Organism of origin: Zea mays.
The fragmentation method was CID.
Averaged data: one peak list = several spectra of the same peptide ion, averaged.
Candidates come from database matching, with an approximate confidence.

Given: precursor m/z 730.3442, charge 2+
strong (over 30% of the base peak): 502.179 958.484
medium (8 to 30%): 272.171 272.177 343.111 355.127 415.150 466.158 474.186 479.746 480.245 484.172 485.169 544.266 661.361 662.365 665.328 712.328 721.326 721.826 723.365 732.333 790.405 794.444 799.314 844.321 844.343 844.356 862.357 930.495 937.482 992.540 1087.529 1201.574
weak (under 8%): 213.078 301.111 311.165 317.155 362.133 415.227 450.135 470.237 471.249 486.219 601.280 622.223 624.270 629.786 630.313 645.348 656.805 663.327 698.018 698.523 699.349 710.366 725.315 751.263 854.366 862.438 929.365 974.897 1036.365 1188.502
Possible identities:
- SGGGGGEPAEFEIPR: 0.99
Molecular formula: C62H94N18O23
Peak annotations: 272.171 y(2) | 301.111 int. GGGE | 355.127 b(6)-H2O | 474.186 a(7) | 479.746 y(8)++ | 480.245 y(8)++ isotope | 484.172 b(7)-H2O | 485.169 b(7)-H2O isotope | 502.179 b(7) | 544.266 y(9)++ | 601.280 y(11)++ | 629.786 y(12)++ | 661.361 y(5) | 721.326 parent-H2O++ | 721.826 parent-NH3++ | 790.405 y(6) | 799.314 b(10) | 958.484 y(8) | 1087.529 y(9) | 1188.502 b(13) | 1201.574 y(11)